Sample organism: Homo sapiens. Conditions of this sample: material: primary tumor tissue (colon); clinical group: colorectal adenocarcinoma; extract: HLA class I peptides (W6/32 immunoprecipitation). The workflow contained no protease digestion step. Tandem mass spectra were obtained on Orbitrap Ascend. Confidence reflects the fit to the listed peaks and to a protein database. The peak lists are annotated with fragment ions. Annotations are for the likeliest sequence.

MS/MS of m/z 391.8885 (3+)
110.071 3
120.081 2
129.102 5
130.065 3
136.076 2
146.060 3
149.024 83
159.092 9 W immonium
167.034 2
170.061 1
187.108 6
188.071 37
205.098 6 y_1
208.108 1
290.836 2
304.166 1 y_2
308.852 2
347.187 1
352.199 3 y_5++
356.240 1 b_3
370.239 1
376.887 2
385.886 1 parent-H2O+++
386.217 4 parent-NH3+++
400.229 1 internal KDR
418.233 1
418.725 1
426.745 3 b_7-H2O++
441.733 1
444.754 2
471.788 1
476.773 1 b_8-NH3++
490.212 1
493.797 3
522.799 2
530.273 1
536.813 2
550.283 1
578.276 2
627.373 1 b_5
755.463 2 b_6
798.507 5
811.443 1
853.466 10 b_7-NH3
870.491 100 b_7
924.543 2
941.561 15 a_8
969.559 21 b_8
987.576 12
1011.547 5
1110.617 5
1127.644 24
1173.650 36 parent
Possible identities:
  RAKDRKDVW: 0.99
Calculated monoisotopic mass: 1172.6414 Da
Mass error: +1.9 ppm
Matched intensity: 49%
Backbone bonds with an ion: 6 of 8
Protein's organism: Homo sapiens
Precursor neutral mass: 1172.644 Da
Residues the ladder does not order: R1-K3